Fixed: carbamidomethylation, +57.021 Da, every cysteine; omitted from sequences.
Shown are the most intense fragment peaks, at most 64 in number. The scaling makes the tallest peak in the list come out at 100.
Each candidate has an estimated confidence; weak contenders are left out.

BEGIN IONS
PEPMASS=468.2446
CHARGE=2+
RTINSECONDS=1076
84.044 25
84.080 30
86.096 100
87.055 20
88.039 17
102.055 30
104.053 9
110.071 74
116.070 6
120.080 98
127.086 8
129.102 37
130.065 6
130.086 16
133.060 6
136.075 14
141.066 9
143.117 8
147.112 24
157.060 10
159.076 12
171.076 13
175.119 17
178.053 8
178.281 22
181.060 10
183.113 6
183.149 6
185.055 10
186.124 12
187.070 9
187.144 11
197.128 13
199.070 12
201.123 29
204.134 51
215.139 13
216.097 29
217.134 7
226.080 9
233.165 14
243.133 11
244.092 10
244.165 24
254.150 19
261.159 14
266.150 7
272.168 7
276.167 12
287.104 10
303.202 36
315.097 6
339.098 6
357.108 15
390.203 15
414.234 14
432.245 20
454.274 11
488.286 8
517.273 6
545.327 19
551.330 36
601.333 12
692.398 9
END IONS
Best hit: NEFLEVGK
Confidence: 99%
Could also be: none found
PTMs: none | Calculated mass: 934.4760 Da | Explained intensity: 51% | From protein: Eukaryotic translation initiation factor 3 subunit A (EIF3A, Q14152) | Residues: 16-23 | Organism: Homo sapiens | Precursor neutral mass: 934.475 Da
Fragment annotation: y1 147.112, y2 204.134, y3 303.202, y4 432.245, y5 545.327, y6 692.398, b2 244.092, y1-H2O 129.102, y1-NH3 130.086, y2-H2O 186.124, y4-H2O 414.234, b2-H2O 226.080, a1 87.055, a2 216.097, internal EFL 390.203, immonium E-H2O 84.044, immonium K-NH3 84.080, immonium L/I 86.096, immonium E 102.055, immonium F 120.080

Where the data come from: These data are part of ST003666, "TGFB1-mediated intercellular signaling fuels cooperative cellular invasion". This sample is of Homo sapiens origin. Sample conditions: material: conditioned medium; strain: leader subpopulation. Cleavage enzyme: trypsin. MS/MS on Thermo Orbitrap Fusion Lumos Tribrid, fragmentation by HCD.